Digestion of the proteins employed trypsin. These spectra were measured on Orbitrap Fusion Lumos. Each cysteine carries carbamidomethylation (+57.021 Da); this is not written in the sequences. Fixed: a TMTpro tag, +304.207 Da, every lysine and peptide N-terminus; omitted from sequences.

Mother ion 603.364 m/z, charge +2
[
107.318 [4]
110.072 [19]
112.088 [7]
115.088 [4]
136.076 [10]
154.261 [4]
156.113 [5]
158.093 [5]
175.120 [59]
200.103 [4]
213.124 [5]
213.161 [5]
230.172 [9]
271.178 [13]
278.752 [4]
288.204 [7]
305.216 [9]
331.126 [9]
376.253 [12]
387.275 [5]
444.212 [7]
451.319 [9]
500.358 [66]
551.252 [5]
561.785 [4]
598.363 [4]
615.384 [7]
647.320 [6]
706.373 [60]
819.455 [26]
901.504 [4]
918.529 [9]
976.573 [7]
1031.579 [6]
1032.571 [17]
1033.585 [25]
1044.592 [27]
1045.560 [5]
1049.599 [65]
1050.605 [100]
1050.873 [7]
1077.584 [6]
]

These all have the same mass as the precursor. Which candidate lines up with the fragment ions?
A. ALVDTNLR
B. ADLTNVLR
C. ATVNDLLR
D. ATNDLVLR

Answer: D, ATNDLVLR.

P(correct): 99%
Peak annotations: immonium R-NH3 112.088, y1-NH3 158.093, y1 175.120, internal-LV 213.161, y2-NH3 271.178, y2 288.204, intact tag 305.216, internal-TND 331.126, b1 376.253, y3 387.275, internal-TNDL 444.212, y4 500.358, y5-NH3 598.363, y5 615.384, b4 706.373, b5 819.455, b6-NH3 901.504, b6 918.529